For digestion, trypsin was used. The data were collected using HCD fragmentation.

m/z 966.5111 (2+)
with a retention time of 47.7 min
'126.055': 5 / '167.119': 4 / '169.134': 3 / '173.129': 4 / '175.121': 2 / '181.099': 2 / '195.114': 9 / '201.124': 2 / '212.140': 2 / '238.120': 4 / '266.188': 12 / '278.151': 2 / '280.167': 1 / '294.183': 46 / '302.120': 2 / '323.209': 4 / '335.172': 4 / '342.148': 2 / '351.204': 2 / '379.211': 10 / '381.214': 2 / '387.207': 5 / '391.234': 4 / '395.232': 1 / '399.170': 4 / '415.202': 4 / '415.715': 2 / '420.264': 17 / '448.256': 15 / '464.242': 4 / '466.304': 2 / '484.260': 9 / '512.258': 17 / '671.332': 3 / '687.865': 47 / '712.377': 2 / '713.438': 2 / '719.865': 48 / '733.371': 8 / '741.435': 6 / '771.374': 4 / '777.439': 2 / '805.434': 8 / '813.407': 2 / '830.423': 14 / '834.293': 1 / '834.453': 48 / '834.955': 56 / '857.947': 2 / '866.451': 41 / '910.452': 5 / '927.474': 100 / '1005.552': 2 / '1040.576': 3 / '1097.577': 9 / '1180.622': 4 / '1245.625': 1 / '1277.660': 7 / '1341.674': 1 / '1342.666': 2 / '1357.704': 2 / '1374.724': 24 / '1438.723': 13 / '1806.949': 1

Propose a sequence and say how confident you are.
SLPPVPPM[Oxidation]GLPPPQEFGR (firm)

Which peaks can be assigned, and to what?
927.474 -> y8, 834.955 -> y16-64^2 iso1, 719.865 -> y13^2, 834.453 -> y16-64^2, 687.865 -> y13-64^2, 294.183 -> int PPV, 866.451 -> y16^2, 1374.724 -> y13-64, 512.258 -> int PPM[Oxidation]GL, 830.423 -> y7, 1438.723 -> y13, 379.211 -> y3, 195.114 -> int PP, 1097.577 -> y10, 733.371 -> y6, 910.452 -> y8-17, 415.202 -> int PM[Oxidation]GL, 173.129 -> a2, 1180.622 -> y11-64, 167.119 -> int PP-28, 399.170 -> int PPM[Oxidation]G, 391.234 -> int PPVP, 671.332 -> y12^2, 1342.666 -> y12 iso1, 342.148 -> int PPM[Oxidation], 201.124 -> b2, 302.120 -> int PM[Oxidation]G, 175.121 -> y1, 857.947 -> y16-17^2, 1005.552 -> b10, 1341.674 -> y12, 395.232 -> b4, 280.167 -> b3-18

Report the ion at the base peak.
m/z 927.474 is identified as y8, representing the last 8 residues (PPPQEFGR), charge 1+.

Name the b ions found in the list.
b2, b4 and b10.